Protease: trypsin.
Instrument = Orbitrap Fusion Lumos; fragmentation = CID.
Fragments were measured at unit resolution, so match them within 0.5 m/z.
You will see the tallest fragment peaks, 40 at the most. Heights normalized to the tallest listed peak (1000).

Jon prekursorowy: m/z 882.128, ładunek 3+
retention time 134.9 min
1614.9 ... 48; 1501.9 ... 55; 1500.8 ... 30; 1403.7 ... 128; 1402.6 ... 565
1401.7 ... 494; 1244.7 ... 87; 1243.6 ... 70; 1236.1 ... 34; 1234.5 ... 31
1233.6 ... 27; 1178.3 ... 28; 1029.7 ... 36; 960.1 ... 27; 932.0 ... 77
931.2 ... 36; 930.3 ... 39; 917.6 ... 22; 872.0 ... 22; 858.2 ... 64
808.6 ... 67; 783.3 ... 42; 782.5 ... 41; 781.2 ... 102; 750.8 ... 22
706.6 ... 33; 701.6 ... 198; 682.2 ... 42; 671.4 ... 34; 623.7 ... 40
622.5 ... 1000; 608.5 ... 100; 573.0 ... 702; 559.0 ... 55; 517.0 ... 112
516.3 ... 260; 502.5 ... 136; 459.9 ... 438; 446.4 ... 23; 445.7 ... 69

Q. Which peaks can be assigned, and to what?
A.
783.3  y(6)
930.3  y(7) +F
1233.6  y(10) +GFV
1401.7  y(12) +PA
701.6  y(12)^2+
1500.8  y(13) +V
750.8  y(13)^2+
682.2  b(3) +(tmt)-EHW
781.2  b(4) +V
459.9  b(5)^2+ +H
516.3  b(6)^2+ +I
573.0  b(7)^2+ +L
1243.6  b(8) +V
622.5  b(8)^2+
706.6  b(10)^2+ +PA
808.6  b(12)^2+ +GF
858.2  b(13)^2+ +V
960.1  b(15)^2+ +FG
1178.3  b(18)^2+ +C(cam)YL
608.5  y(10)-18^2+ or y(10)-17^2+

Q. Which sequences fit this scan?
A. (tmt)-EHWVHILVPAGFVFGC(cam)YLDR
Confidence in the match: near certain

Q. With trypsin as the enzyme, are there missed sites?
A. It has none.

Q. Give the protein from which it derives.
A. NADH dehydrogenase [ubiquinone] 1 beta subcomplex subunit 1 (Ndufb1, P0DN34), residues 9 to 28.

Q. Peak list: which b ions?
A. b3, b4, b5, b6, b7, b8, b10, b12, b13, b15 and b18.